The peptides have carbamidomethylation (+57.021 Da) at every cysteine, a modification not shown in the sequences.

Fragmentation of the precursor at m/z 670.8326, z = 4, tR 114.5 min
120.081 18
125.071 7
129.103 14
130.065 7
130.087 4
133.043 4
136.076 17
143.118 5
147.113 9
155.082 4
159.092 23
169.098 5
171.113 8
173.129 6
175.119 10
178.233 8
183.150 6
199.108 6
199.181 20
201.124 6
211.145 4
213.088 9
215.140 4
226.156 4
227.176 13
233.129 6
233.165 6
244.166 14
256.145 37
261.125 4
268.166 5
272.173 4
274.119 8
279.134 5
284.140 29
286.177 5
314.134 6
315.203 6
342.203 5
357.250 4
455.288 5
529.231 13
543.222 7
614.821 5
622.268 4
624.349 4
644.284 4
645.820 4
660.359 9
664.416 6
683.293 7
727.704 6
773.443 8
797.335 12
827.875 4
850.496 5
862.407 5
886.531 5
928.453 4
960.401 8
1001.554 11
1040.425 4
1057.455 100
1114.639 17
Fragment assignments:
ion	m/z
y1 +K	147.113
y2 +P	244.166
y3 +A	315.203
y6 +HIV	664.416
y7 +W	850.496
y19+++	727.704
b2 +TP	199.108
b3 +N[Deamidated]	314.134
b10++	622.268
y1-H2O	129.103
y1-NH3	130.087
y2-H2O	226.156
a2	171.113
immonium C(cam)	133.043
immonium Y	136.076
immonium W	159.092
ID: TPN[Deamidated]WPDRDYPAGVTCVWHIVAPK - low

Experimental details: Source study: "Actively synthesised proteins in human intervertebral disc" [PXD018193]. The sample was prepared from Homo sapiens. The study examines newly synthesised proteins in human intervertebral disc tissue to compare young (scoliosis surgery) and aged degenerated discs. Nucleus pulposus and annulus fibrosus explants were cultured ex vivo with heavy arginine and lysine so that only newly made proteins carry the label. Experimental condition: material: nucleus pulposus; treatment: ex vivo explant culture with heavy arginine and lysine in hypoxia (1% oxygen); time: 7 days; medium: arginine- and lysine-free alpha-MEM with 10% dialysed FBS, Arg6 and Lys4. Protein cleavage by trypsin. Tandem mass spectra were obtained on Orbitrap Fusion Lumos by means of HCD fragmentation.